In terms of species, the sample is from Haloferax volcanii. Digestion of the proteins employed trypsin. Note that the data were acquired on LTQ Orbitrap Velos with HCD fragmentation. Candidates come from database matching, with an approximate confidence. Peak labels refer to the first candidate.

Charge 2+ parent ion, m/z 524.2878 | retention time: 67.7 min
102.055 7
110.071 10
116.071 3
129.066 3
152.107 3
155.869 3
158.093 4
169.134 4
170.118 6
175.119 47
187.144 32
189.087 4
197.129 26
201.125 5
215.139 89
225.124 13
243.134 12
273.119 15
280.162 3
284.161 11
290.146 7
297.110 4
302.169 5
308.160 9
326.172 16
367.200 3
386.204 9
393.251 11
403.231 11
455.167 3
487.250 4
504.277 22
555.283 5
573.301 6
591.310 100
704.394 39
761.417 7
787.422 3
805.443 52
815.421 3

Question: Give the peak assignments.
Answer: 102.06 a1, 158.09 y1-NH3, 175.12 y1, 189.09 internal ST, 201.13 internal LS, 215.14 a2, 225.12 b2-H2O, 243.13 b2, 273.12 y2-NH3, 284.16 internal TLS-H2O, 290.15 y2, 302.17 internal TLS, 326.17 b3-H2O, 386.20 y3-NH3, 403.23 y3, 487.25 y4-NH3, 504.28 y4, 573.30 y5-H2O, 591.31 y5, 704.39 y6, 805.44 y7

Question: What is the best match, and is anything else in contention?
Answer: ELTLSTIDR
Certainty: very high